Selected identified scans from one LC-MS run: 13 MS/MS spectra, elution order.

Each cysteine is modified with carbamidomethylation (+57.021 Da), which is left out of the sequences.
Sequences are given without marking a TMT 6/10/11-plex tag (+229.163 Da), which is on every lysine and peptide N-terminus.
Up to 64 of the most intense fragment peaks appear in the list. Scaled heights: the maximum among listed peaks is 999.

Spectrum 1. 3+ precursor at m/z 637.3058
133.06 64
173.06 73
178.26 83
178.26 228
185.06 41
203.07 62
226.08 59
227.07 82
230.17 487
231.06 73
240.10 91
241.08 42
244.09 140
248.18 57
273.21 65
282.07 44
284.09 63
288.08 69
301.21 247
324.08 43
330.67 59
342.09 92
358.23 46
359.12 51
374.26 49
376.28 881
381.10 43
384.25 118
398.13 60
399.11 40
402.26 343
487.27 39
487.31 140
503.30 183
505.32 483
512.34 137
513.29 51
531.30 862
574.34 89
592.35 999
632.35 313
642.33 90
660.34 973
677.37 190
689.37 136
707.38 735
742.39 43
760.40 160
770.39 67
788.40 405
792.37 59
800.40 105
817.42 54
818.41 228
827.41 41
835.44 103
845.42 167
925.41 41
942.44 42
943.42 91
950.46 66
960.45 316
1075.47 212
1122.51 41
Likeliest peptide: ATEEQGDDQDSEK
Reliability: confident, 99%
Molecular formula: C71[13C]8H126N18[15N]2O34
Monoisotopic mass: 1908.8954 Da
Mass error: +0.1 ppm
Matched peaks: {"int(GD)": 173.06, "int(DS-H2O)": 185.06, "int(DS)": 203.07, "whole tag": 230.17, "int(DD)": 231.06, "int(DQ)": 244.09, "a1": 273.21, "int(GDD)": 288.08, "b1": 301.21, "int(DDQ)": 359.12, "a2": 374.26, "y1": 376.28, "b2-H2O": 384.25, "b2": 402.26, "y2-H2O": 487.31, "a3": 503.30, "y2": 505.32, "b3-H2O": 513.29, "b3": 531.30, "y3-H2O": 574.34, "y3": 592.35, "a4": 632.35, "b4-H2O": 642.33, "b4": 660.34, "y4-H2O": 689.37, "y4": 707.38, "a5": 760.40, "b5-H2O": 770.39, "b5": 788.40, "y5-H2O": 817.42, "y5-NH3": 818.41, "b6-H2O": 827.41, "y5": 835.44, "b6": 845.42, "b7-H2O": 942.44, "b7-NH3": 943.42, "y6": 950.46, "b7": 960.45, "b8": 1075.47, "y8": 1122.51}

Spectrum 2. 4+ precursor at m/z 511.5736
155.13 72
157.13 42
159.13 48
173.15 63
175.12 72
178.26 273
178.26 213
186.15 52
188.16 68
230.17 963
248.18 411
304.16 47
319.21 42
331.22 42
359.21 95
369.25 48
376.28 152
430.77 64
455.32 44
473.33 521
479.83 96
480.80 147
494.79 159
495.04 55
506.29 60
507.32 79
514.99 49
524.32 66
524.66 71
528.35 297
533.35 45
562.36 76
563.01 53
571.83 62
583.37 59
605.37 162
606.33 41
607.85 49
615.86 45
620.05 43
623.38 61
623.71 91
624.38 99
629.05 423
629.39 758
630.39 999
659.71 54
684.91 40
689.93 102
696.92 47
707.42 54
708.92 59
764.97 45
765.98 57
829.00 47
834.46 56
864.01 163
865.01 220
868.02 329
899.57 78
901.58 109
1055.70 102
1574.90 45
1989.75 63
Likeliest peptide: ESGKQPGAKPK
Reliability: confident, 99%
Molecular formula: C80[13C]16H163N19[15N]4O24
Monoisotopic mass: 2042.2659 Da
Mass error: -0.3 ppm
Matched peaks: {"whole tag": 230.17, "a1": 331.22, "b1": 359.21, "y1": 376.28, "b4++": 430.77, "y2-H2O": 455.32, "y2": 473.33, "b5++": 494.79, "prec-NH3++++": 507.32, "b9+++": 524.32, "b9+++ isotope": 524.66, "y6++": 528.35, "y9+++": 533.35, "y10+++": 562.36, "b7++": 571.83, "int(KQP)": 583.37, "y6": 1055.70}

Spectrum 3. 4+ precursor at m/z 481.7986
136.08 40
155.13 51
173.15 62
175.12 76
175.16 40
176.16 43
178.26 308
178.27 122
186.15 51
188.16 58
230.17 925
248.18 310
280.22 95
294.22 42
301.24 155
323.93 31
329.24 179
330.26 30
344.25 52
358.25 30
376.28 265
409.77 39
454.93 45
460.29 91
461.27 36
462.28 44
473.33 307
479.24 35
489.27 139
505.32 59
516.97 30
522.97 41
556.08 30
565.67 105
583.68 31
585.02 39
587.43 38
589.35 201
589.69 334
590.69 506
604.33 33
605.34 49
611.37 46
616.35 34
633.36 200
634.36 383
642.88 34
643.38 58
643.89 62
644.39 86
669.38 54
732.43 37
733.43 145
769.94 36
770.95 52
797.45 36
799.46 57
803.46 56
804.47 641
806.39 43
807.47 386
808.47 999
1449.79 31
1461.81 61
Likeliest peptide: KQMSKEEK
Reliability: probable, 90%
Molecular formula: C73[13C]16H154N16[15N]4O23S
Monoisotopic mass: 1923.1635 Da
Mass error: +1.0 ppm
Matched peaks: {"whole tag": 230.17, "b1++": 294.22, "b2++": 358.25, "y1": 376.28, "y2": 505.32, "b7+++": 516.97, "b1": 587.43, "y3-H2O": 616.35, "y3": 634.36, "y7++": 669.38}

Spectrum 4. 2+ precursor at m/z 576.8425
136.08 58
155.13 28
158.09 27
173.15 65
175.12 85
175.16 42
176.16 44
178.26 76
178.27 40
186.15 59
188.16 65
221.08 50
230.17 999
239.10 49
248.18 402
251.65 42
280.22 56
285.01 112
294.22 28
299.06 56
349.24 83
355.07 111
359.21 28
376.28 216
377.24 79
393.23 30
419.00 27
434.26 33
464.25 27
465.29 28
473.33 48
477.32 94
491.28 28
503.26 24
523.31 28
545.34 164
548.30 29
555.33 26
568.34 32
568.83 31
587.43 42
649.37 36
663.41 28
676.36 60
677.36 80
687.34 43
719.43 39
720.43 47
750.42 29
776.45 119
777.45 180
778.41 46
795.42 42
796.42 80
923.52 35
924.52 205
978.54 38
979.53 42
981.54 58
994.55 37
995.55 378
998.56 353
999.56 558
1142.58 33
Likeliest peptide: FGGGQTK
Reliability: probable, 90%
Molecular formula: C46[13C]8H87N11[15N]2O14
Monoisotopic mass: 1151.6705 Da
Mass error: -0.0 ppm
Matched peaks: {"whole tag": 230.17, "a1": 349.24, "y1": 376.28, "b1": 377.24, "b2": 434.26, "y2": 477.32, "b3": 491.28, "b4": 548.30, "b5": 676.36, "y5": 719.43, "y6": 776.45}

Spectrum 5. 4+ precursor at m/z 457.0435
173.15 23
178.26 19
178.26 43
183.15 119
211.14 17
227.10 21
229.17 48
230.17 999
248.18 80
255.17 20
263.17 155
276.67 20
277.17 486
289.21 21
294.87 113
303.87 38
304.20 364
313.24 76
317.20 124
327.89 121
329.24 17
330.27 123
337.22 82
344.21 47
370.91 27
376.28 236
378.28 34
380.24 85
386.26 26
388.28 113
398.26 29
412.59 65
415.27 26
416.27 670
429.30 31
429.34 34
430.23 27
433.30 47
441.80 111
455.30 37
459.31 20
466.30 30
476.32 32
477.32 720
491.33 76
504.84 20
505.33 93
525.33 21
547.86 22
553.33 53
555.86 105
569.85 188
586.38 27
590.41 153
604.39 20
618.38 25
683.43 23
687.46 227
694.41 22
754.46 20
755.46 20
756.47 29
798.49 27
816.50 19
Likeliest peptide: SVHKVEPITK
Reliability: confident, 99%
Molecular formula: C75[13C]12H148N17[15N]3O21
Monoisotopic mass: 1824.1442 Da
Mass error: +0.4 ppm
Matched peaks: {"int(PI-CO)": 183.15, "int(PI)": 211.14, "int(EP)": 227.10, "whole tag": 230.17, "b3++": 277.17, "a1": 289.21, "b4+++": 304.20, "b1": 317.20, "b5+++": 337.22, "y1": 376.28, "b6+++": 380.24, "a2": 388.28, "b2-H2O": 398.26, "b7+++": 412.59, "b2": 416.27, "y2-H2O": 459.31, "y2": 477.32, "b5++": 505.33, "a3": 525.33, "b3": 553.33, "b6++": 569.85, "int(KVE)": 586.38, "y3": 590.41, "b7++": 618.38, "int(KVEP)": 683.43, "y4": 687.46, "y5-H2O": 798.49, "y5": 816.50}

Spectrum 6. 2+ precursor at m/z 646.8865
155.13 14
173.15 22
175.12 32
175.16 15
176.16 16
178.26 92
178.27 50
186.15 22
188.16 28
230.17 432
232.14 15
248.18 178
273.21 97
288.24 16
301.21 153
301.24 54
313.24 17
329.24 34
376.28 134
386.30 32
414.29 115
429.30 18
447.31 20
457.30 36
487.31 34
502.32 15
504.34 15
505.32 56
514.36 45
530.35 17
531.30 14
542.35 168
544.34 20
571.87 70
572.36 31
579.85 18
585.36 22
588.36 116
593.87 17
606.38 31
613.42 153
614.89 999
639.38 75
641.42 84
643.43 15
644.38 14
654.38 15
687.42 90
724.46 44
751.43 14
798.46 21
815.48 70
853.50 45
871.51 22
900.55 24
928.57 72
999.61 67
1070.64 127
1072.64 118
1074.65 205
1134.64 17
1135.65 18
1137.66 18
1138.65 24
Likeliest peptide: ALQVM[Oxidation]EK
Reliability: confident, 99%
Molecular formula: C51[13C]8H103N11[15N]2O16S
Monoisotopic mass: 1291.7576 Da
Mass error: +0.7 ppm
Matched peaks: {"whole tag": 230.17, "a1": 273.21, "b1": 301.21, "y1": 376.28, "a2": 386.30, "b2": 414.29, "y2-H2O": 487.31, "y2": 505.32, "a3": 514.36, "b3": 542.35, "y3-CH4SO": 588.36, "a4": 613.42, "prec-CH4SO++": 614.89, "b4": 641.42, "y4-CH4SO": 687.42, "b5-CH4SO": 724.46, "y4": 751.43, "y5-CH4SO": 815.48, "b6-CH4SO": 853.50, "y6-CH4SO": 928.57}

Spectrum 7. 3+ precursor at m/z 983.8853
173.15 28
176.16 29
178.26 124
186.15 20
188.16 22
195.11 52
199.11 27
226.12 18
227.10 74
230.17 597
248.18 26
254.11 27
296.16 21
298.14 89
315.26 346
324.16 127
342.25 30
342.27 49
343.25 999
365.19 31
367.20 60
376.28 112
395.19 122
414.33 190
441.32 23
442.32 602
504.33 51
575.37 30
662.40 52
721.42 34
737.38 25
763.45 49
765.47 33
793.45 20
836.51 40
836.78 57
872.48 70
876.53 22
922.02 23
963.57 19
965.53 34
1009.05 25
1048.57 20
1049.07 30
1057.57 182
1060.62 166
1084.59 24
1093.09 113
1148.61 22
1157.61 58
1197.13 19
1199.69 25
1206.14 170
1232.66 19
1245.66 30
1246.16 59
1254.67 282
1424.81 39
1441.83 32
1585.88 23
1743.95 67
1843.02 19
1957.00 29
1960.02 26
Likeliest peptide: LVPPEAPSSVGTGSPQRPSLTSAQK
Reliability: confident, 99%
Molecular formula: C123[13C]8H219N33[15N]2O41
Monoisotopic mass: 2948.6337 Da
Mass error: +0.1 ppm
Matched peaks: {"int(PP)": 195.11, "int(PE-CO)": 199.11, "int(PQ)": 226.12, "int(PE)": 227.10, "whole tag": 230.17, "int(PEA)": 298.14, "a1": 315.26, "int(PPE)": 324.16, "b1": 343.25, "y1": 376.28, "int(PPEA)": 395.19, "a2": 414.33, "b2": 442.32, "y2": 504.33, "y3": 575.37, "y4": 662.40, "y11++": 721.42, "y5": 763.45, "b5": 765.47, "y13++": 793.45, "b6": 836.51, "y23+++": 836.78, "y15++": 872.48, "y6": 876.53, "y16++": 922.02, "y7": 963.57, "y17++": 965.53, "y18++": 1009.05, "y19-H2O++": 1048.57, "y19-NH3++": 1049.07, "y19++": 1057.57, "y8": 1060.62, "y20-NH3++": 1084.59, "y20++": 1093.09, "y21-H2O++": 1148.61, "y21++": 1157.61, "y22-H2O++": 1197.13, "y9-NH3": 1199.69, "y22++": 1206.14, "y23-H2O++": 1245.66, "y23-NH3++": 1246.16, "y23++": 1254.67, "y11-NH3": 1424.81, "y11": 1441.83, "y13": 1585.88, "y15": 1743.95, "y16": 1843.02}

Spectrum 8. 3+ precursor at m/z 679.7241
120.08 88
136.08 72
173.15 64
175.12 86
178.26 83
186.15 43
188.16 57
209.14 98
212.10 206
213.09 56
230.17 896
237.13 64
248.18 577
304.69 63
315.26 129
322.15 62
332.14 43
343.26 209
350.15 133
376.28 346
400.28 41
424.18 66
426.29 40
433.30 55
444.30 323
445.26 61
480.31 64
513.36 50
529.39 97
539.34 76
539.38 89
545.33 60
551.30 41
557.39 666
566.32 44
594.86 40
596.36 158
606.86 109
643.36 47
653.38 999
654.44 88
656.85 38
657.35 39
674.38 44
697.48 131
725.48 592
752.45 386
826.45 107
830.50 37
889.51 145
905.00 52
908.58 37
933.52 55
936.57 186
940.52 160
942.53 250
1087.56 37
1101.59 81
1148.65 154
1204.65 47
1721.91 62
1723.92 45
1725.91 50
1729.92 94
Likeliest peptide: ITLPAPNPDHVGGYK
Reliability: confident, 99%
Molecular formula: C88[13C]8H151N21[15N]2O25
Monoisotopic mass: 2036.1461 Da
Mass error: +2.2 ppm
Matched peaks: {"Imm-Y": 136.08, "int(HV-CO)": 209.14, "int(PN)": 212.10, "int(PD)": 213.09, "whole tag": 230.17, "int(HV)": 237.13, "a1": 315.26, "b1": 343.26, "int(PDH)": 350.15, "y1": 376.28, "int(PNPD)": 424.18, "b2-H2O": 426.29, "b2": 444.30, "y6++": 445.26, "a3": 529.39, "y2": 539.34, "b3-H2O": 539.38, "y8++": 551.30, "b3": 557.39, "y3": 596.36, "b10++": 643.36, "y4": 653.38, "b4": 654.44, "y10++": 656.85, "y10++ isotope": 657.35, "a5": 697.48, "b5": 725.48, "y5": 752.45, "y6": 889.51, "a7": 908.58, "b7": 936.57, "y8": 1101.59, "b9": 1148.65}

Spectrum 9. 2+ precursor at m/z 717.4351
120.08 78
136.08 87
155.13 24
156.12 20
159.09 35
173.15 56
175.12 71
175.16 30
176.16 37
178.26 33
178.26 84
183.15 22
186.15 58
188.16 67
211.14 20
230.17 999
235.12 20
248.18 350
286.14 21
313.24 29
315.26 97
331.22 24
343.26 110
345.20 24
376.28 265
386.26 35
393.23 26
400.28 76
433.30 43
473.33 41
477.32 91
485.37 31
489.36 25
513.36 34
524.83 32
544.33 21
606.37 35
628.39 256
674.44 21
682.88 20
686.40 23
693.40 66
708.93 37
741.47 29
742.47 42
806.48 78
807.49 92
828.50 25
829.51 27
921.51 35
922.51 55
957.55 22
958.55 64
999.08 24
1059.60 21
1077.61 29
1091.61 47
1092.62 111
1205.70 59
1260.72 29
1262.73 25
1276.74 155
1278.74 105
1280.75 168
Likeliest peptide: LGLDISETK
Reliability: confident, 99%
Molecular formula: C58[13C]8H114N12[15N]2O20
Monoisotopic mass: 1432.8543 Da
Mass error: +0.9 ppm
Matched peaks: {"whole tag": 230.17, "int(GLD)": 286.14, "a1": 315.26, "b1": 343.26, "y1": 376.28, "b2": 400.28, "y2": 477.32, "a3": 485.37, "b3": 513.36, "y3": 606.37, "b4": 628.39, "y4": 693.40, "b5": 741.47, "y5": 806.48, "b6": 828.50, "y6": 921.51, "b7": 957.55, "y8": 1091.61}

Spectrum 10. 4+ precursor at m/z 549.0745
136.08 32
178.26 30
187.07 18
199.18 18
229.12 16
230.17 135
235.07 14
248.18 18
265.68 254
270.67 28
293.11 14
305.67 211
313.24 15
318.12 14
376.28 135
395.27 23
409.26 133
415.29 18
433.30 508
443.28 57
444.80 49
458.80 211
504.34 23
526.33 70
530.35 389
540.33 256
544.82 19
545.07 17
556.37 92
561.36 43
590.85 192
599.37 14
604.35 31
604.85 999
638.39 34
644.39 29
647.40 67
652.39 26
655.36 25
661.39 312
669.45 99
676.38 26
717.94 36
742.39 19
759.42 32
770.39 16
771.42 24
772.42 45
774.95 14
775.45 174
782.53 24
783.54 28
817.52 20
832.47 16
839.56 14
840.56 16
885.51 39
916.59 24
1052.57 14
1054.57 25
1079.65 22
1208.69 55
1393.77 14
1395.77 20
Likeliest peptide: TKEVYELLDNPGK
Reliability: confident, 99%
Molecular formula: C91[13C]12H168N19[15N]3O29
Monoisotopic mass: 2192.2661 Da
Mass error: +1.3 ppm
Matched peaks: {"Imm-Y": 136.08, "int(EV)": 229.12, "whole tag": 230.17, "y3++": 265.68, "int(YE)": 293.11, "y1": 376.28, "b3++": 409.26, "y2-H2O": 415.29, "y2": 433.30, "b4++": 458.80, "y3": 530.35, "b5++": 540.33, "prec-NH3++++": 544.82, "prec-NH3++++ isotope": 545.07, "b6++": 604.85, "y4": 644.39, "b7-H2O++": 652.39, "b7++": 661.39, "b8++": 717.94, "y5-NH3": 742.39, "y5": 759.42, "b9++": 775.45, "b3": 817.52, "b10++": 832.47, "b4": 916.59, "b5": 1079.65, "b6": 1208.69}

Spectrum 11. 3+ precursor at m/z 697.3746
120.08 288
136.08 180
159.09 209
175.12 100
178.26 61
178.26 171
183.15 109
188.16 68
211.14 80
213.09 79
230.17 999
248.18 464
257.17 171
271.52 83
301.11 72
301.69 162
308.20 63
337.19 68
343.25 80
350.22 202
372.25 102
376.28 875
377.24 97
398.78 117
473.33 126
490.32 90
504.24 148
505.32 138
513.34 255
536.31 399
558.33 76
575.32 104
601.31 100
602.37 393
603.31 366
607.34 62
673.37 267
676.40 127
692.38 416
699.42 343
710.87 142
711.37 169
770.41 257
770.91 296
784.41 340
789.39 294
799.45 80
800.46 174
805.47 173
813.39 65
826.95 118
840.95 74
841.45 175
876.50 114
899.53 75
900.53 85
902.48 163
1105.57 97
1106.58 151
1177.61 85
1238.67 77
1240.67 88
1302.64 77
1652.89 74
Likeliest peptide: FISDIANDALQHCK
Reliability: confident, 99%
Molecular formula: C86[13C]8H150N22[15N]2O27S
Monoisotopic mass: 2089.1032 Da
Mass error: -0.6 ppm
Matched peaks: {"Imm-F": 120.08, "whole tag": 230.17, "int(AND)": 301.11, "y3++": 337.19, "y1": 376.28, "b1": 377.24, "b2": 490.32, "y2": 536.31, "y3": 673.37, "b4": 692.38, "b5": 805.47, "b6": 876.50, "b8": 1105.57}

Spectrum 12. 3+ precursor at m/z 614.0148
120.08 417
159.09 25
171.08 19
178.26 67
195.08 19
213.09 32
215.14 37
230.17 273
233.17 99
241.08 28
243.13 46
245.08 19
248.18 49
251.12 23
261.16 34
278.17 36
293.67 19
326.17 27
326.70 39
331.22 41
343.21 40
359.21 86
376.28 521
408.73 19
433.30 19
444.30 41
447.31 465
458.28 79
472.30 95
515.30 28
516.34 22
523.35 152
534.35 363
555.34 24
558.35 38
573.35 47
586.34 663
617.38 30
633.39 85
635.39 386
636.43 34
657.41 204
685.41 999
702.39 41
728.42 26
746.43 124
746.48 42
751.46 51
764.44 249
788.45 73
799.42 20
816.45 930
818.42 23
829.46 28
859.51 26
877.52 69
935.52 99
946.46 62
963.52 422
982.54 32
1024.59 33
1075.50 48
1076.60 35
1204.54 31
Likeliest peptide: ELNVMFIETSAK
Reliability: confident, 99%
Molecular formula: C77[13C]8H140N16[15N]2O24S
Monoisotopic mass: 1839.0218 Da
Mass error: +0.4 ppm
Matched peaks: {"Imm-F": 120.08, "int(IE-CO)": 215.14, "whole tag": 230.17, "int(FI-CO)": 233.17, "int(IE)": 243.13, "int(FI)": 261.16, "a1": 331.22, "b1": 359.21, "y1": 376.28, "a2": 444.30, "y2": 447.31, "b2": 472.30, "y3-H2O": 516.34, "y3": 534.35, "a3": 558.35, "b3": 586.34, "y4-H2O": 617.38, "y4": 635.39, "a4": 657.41, "b4": 685.41, "y5-H2O": 746.43, "y5": 764.44, "a5": 788.45, "b5-NH3": 799.42, "b5": 816.45, "y6-H2O": 859.51, "y6": 877.52, "a6": 935.52, "b6": 963.52, "y7": 1024.59, "b7": 1076.60}

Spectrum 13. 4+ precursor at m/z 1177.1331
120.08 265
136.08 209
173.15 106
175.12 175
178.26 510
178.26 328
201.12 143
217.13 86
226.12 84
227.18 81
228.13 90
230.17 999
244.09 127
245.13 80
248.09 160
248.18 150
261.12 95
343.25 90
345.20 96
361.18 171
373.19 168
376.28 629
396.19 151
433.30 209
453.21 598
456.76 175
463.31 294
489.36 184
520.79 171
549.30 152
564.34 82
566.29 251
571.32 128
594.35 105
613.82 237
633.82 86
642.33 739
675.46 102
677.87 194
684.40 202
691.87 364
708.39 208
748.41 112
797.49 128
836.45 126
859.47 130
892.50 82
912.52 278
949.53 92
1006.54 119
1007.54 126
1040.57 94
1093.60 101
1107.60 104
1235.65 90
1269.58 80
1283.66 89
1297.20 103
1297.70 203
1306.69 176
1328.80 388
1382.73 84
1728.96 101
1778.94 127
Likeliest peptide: FHGILDQGEGVLIIFDEPPVDKTYEAALETIQNMSK
Reliability: probable, 90%
Molecular formula: C205[13C]12H341N46[15N]3O64S
Monoisotopic mass: 4704.4969 Da
Mass error: +1.4 ppm
Matched peaks: {"Imm-F": 120.08, "Imm-Y": 136.08, "int(IL)": 227.18, "whole tag": 230.17, "int(DQ)": 244.09, "y1": 376.28, "b6++": 456.76, "y2": 463.31, "b7++": 520.79, "b8++": 549.30, "b3": 571.32, "y3": 594.35, "b9++": 613.82, "b10-NH3++": 633.82, "b10++": 642.33, "b4": 684.40, "b11++": 691.87, "y4": 708.39, "b12++": 748.41, "b5": 797.49, "y5": 836.45, "b6": 912.52, "y6": 949.53, "b7": 1040.57, "b10": 1283.66, "y19++": 1297.20, "y19++ isotope": 1297.70, "b11": 1382.73}

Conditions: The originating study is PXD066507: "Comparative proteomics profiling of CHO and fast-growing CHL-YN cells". The sample is from Cricetulus griseus. Conditions of this sample: tmt channels: CHO-K1-IgG cells, CHL-YN-IgG cells, lung tissue (triplicates); fraction: 12. The sample was digested using trypsin. Instrument = Orbitrap Fusion Lumos; fragmentation = HCD.